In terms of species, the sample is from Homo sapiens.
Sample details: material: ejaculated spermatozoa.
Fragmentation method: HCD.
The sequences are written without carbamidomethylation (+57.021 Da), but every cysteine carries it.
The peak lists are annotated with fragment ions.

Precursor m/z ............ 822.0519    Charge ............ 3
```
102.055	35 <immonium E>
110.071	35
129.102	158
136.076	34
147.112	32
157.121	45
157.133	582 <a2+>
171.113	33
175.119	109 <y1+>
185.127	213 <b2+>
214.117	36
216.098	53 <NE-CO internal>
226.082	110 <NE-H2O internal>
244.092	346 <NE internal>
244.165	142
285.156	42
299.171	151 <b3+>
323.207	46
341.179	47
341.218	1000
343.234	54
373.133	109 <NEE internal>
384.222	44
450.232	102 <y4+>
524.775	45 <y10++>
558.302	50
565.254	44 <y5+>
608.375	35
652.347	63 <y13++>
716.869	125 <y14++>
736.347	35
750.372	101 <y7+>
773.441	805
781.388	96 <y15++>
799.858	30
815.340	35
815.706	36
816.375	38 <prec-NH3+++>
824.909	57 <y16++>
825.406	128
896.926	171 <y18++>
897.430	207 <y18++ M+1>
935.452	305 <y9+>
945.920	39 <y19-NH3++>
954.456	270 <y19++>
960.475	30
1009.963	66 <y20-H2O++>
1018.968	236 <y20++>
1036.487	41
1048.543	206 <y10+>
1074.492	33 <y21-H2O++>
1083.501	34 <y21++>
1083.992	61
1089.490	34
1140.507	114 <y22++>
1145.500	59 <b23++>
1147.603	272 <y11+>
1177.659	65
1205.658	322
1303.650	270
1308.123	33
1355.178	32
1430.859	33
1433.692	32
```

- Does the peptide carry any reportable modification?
  No.

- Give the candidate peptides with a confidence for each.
  1. AINEEDGSSEEGVVINAGKDSTSR, 99%

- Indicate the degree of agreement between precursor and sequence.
  That is an error of -0.9 ppm, since the calculated m/z is 822.0526.

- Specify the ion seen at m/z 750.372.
  m/z 750.372: y7+, the last 7 residues (GKDSTSR), charge 1+.

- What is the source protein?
  Protein MENT (MENT, Q9BUN1), residues 99 to 122.

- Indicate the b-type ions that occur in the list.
  b2, b3 and b23.